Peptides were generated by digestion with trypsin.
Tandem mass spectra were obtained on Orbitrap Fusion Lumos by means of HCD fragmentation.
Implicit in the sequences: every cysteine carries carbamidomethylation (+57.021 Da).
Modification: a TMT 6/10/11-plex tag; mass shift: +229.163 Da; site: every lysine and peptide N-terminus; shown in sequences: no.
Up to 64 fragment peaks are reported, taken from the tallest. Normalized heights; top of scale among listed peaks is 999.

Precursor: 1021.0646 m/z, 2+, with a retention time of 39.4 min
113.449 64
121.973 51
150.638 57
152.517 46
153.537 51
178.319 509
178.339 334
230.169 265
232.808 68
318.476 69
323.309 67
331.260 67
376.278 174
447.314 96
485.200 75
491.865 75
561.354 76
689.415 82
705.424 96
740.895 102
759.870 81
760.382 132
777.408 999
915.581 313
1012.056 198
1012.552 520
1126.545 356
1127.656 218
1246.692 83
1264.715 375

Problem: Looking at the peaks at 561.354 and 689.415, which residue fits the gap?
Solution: The two peaks differ by 128.061; this matches glutamine (Q), residue mass 128.059.

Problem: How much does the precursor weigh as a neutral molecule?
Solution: From (m/z − 1.00728) × 2 we get 2040.115 Da.

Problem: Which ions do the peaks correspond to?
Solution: y1 +K (376.278), y2 +A (447.314), y3 +N (561.354), y4 +Q (689.415), y6 +LI (915.581), y8 +PD (1127.656), y9 +H (1264.715), b4 (777.408), b7 +HPD (1126.545), b10++ +LIQ (740.895), y9-H2O (1246.692), b4-NH3 (760.382), parent-H2O++ (1012.056), parent-NH3++ (1012.552), tag ion (230.169)

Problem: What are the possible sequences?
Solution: FREDHPDLIQNAK
Certainty: near certain
Other possibilities: none

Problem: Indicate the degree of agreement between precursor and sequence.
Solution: We calculate m/z 1021.0652, so the error is -0.6 ppm.

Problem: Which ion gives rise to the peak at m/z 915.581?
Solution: The m/z 915.581 peak is y6, meaning the last 6 residues (LIQNAK), charge 1+.

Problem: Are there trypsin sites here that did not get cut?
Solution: The enzyme failed to cut after R2, giving a count of 1.